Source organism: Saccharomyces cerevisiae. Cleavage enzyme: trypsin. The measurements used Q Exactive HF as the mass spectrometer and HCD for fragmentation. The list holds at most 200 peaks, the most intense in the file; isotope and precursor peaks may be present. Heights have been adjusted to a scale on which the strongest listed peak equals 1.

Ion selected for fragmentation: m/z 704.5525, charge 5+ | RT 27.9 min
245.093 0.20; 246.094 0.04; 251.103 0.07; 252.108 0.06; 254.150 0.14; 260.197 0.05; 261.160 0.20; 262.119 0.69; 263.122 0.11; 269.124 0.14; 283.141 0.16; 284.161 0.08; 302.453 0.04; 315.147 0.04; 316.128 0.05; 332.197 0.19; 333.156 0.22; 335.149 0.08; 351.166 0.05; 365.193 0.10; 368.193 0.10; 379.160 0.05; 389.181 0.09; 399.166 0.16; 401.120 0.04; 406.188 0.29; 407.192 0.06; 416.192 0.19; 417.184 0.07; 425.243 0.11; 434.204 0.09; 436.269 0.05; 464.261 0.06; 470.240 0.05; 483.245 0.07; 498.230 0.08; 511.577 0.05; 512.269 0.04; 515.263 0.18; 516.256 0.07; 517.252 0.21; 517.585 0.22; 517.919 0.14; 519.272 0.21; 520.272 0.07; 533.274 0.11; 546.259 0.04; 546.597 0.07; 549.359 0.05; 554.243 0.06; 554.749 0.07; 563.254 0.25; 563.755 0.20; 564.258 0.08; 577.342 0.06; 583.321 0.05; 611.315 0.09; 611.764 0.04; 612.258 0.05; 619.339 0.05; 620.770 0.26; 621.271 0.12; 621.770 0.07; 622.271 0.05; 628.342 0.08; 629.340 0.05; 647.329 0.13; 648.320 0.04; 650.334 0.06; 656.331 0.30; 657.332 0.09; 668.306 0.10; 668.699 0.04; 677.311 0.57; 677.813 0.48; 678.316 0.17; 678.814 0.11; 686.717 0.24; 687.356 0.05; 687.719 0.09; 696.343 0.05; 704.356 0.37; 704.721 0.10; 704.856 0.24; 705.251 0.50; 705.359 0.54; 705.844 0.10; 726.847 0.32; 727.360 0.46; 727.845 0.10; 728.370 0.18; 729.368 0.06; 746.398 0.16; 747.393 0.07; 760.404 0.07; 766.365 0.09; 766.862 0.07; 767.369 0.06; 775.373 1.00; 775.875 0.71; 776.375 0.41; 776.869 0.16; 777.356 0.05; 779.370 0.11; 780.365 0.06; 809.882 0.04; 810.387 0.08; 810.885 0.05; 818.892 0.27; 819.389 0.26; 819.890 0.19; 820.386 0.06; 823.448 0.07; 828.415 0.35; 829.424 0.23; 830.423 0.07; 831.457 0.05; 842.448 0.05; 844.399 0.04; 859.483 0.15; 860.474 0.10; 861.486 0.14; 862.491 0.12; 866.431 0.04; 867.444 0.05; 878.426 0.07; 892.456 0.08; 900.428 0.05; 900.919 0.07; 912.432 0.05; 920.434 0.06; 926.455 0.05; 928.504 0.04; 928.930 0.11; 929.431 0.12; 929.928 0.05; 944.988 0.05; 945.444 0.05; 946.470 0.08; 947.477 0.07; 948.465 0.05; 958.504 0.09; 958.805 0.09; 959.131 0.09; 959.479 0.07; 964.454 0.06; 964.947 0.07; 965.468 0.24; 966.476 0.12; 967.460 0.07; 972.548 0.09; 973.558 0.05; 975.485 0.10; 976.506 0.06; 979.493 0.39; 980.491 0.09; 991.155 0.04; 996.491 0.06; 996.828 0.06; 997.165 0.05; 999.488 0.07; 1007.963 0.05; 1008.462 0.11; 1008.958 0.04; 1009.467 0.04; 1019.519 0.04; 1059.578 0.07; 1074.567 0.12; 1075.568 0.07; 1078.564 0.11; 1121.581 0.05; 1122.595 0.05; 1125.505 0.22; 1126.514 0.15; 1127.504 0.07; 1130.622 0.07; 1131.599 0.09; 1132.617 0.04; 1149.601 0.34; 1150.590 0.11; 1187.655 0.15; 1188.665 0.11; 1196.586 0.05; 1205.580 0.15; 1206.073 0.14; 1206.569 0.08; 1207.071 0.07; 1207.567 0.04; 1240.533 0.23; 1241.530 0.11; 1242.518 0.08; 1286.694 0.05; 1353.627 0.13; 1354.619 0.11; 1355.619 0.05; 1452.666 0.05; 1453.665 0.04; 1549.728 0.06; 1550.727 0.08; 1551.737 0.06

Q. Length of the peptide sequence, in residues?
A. Residue count: 32.

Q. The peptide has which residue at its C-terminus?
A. R (arginine).

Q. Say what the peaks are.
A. 245.093 is b2-NH3, 246.094 is b2-NH3 M+1, 251.103 is internal YS, 252.108 is internal NH, 262.119 is b2, 263.122 is b2 M+1, 283.141 is internal PGQ, 284.161 is internal SPV, 315.147 is b3-H2O, 316.128 is b3-NH3, 333.156 is b3, 335.149 is y2, 365.193 is internal LNH, 379.160 is internal SAGY, 406.188 is y3, 407.192 is y3 M+1, 416.192 is b4-H2O, 425.243 is internal PVLD, 434.204 is b4, 464.261 is internal VLNH, 483.245 is y8^2+, 515.263 is b5-H2O, 517.252 is y13^3+, 517.585 is y13^3+ M+1, 517.919 is y13^3+ M+2, 519.272 is y4, 520.272 is y4 M+1, 533.274 is b5, 546.259 is y14^3+, 546.597 is y14^3+ M+1, 554.749 is y9-NH3^2+, 563.254 is y9^2+, 563.755 is y9^2+ M+1, 564.258 is y9^2+ M+2, 611.764 is y10-H2O^2+, 612.258 is y10-NH3^2+, 620.770 is y10^2+, 621.271 is y10^2+ M+1, 621.770 is y10^2+ M+2, 622.271 is y10^2+ M+3, 628.342 is b6-H2O, 629.340 is b6-H2O M+1, 656.331 is y5, 657.332 is y5 M+1, 668.306 is y11-H2O^2+, 677.311 is y11^2+, 677.813 is y11^2+ M+1, 678.316 is y11^2+ M+2, 678.814 is y11^2+ M+3, 726.847 is y12^2+, 727.360 is y6, 728.370 is y6 M+1, 729.368 is y6 M+2, 766.365 is y13-H2O^2+, 766.862 is y13-H2O^2+ M+1, 767.369 is y13-H2O^2+ M+2, 775.373 is y13^2+, 775.875 is y13^2+ M+1, 776.375 is y13^2+ M+2, 809.882 is y14-H2O^2+, 810.387 is y14-H2O^2+ M+1, 810.885 is y14-H2O^2+ M+2, 818.892 is y14^2+, 819.389 is y14^2+ M+1, 819.890 is y14^2+ M+2, 820.386 is y14^2+ M+3, 823.448 is b16-NH3^2+, 828.415 is y7, 829.424 is y7 M+1, 830.423 is y7 M+2, 860.474 is b17^2+, 900.428 is y15^2+, 928.930 is y16^2+, 929.431 is y16^2+ M+1, 929.928 is y16^2+ M+2, 964.454 is y17^2+, 964.947 is y17^2+ M+1, 965.468 is y8, 966.476 is y8 M+1, 972.548 is b9, 973.558 is b9 M+1, 976.506 is b19-H2O^2+, 1007.963 is y18^2+, 1008.462 is y18^2+ M+1, 1008.958 is y18^2+ M+2, 1009.467 is y18^2+ M+3, 1074.567 is b21-H2O^2+, 1125.505 is y9, 1126.514 is y9 M+1, 1131.599 is b22-NH3^2+, 1205.580 is y22^2+, 1206.073 is y22^2+ M+1, 1206.569 is y22^2+ M+2, 1207.071 is y22^2+ M+3, 1240.533 is y10, 1241.530 is y10 M+1, 1353.627 is y11, 1354.619 is y11 M+1, 1355.619 is y11 M+2, 1549.728 is y13, 1550.727 is y13 M+1, 1551.737 is y13 M+2

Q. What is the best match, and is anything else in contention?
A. FNATVIVLNHPGQISAGYSPVLDC(cam)HTAHIAC(cam)R
Match confidence: very strong

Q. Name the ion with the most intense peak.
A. The m/z 775.373 peak is y13^2+, meaning the last 13 residues (PVLDCHTAHIACR), charge 2+.

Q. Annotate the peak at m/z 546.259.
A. The peak at m/z 546.259 is y14^3+: the last 14 residues (SPVLDCHTAHIACR), charge 3+.

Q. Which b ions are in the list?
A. b2, b3, b4, b5, b9 and b17.